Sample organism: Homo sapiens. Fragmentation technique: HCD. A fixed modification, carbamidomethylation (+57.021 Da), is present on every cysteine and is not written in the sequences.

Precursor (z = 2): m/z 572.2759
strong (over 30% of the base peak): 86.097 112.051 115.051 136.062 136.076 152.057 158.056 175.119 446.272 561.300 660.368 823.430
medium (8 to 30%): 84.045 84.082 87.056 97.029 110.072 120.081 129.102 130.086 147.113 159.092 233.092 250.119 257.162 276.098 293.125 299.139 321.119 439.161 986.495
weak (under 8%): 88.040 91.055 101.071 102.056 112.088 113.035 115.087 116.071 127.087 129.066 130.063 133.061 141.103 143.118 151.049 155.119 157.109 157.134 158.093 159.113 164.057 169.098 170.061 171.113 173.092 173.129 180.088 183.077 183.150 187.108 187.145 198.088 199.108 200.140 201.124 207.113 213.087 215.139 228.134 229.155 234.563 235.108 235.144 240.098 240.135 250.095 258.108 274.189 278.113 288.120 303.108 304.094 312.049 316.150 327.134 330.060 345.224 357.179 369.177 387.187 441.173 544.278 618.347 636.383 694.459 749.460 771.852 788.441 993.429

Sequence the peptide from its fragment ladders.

Given a precursor m/z of 572.2759 and a charge of 2+, the neutral mass equals 1142.537 Da.

In the y series, reading runs from the C-terminus and begins at water plus a proton (19.018):
y1 175.119: +156.101 = R
y2 274.189: +99.070 = V
y3 345.224: +71.035 = A
y4 446.272: +101.048 = T
y5 561.300: +115.028 = D
y6 660.368: +99.068 = V
y7 823.430: +163.062 = Y
y8 986.495: +163.065 = Y
Going from the last y ion to the whole peptide (MH+): 157.05 = N with the terminal +43.01

b series, read from the N-terminus, beginning at a proton (1.007):
b1 158.056: +157.049 = N with the terminal +43.01
b2 321.119: +163.063 = Y

The assignment is [Carbamyl]-NYYVDTAVR, and calculation gives its mass as 1142.536 Da.

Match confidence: secure, 99%
Ion assignments: 175.119 [y1], 274.189 [y2], 345.224 [y3], 446.272 [y4], 561.300 [y5], 660.368 [y6], 823.430 [y7], 986.495 [y8], 158.056 [b1], 321.119 [b2], 157.109 [y1-H2O], 158.093 [y1-NH3], 257.162 [y2-NH3], 544.278 [y5-NH3], 303.108 [b2-H2O], 304.094 [b2-NH3], 130.063 [a1], 293.125 [a2], 143.118 [internal-AV-CO], 171.113 [internal-AV], 173.092 [internal-TA], 288.120 [internal-DTA], 299.139 [internal-YY-CO], 316.150 [internal-VDT], 327.134 [internal-YY], 387.187 [internal-VDTA], 87.056 [N immonium], 88.040 [D immonium], 112.088 [R-NH3 immonium], 136.076 [Y immonium]